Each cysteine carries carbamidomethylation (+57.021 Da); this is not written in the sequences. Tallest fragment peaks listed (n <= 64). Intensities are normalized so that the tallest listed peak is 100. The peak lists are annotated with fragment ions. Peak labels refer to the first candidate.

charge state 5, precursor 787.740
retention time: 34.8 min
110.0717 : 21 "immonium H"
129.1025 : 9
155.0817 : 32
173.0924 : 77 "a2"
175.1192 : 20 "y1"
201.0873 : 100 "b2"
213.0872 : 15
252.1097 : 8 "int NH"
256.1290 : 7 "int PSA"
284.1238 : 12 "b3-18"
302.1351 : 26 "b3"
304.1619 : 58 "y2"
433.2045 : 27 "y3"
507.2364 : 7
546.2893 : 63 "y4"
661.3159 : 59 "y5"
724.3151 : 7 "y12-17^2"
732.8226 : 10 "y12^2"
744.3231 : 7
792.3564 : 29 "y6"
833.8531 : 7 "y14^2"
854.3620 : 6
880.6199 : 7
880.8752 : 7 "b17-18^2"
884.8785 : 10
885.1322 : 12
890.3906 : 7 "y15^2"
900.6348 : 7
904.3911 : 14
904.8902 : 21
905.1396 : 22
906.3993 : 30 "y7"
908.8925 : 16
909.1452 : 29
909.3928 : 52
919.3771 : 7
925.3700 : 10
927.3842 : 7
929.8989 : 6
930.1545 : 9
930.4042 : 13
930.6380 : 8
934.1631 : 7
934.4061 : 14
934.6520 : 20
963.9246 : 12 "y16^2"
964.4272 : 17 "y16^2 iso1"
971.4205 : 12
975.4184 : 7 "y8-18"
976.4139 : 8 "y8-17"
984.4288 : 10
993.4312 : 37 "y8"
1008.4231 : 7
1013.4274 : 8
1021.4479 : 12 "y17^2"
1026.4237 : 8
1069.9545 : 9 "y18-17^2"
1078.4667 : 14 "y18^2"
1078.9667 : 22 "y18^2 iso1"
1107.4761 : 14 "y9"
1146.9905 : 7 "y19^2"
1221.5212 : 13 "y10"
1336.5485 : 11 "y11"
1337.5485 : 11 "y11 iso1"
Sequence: AETPSANHSESDSLSQHNDFLSDKDNNSNMDIEER as its M+1 isotope [good, 85%]
PTMs: none; Molecular formula: C157H241N49O68S; Monoisotopic mass: 3932.6627 Da; Bonds covered: 20 of 34; Observed mass: 3933.664 Da (M+1 peak); Order taken from the database: A1-E2, P4-Q16, S22-D23

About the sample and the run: The analysed material came from Homo sapiens. Proteolytic enzyme: trypsin. Fragmentation mode: HCD.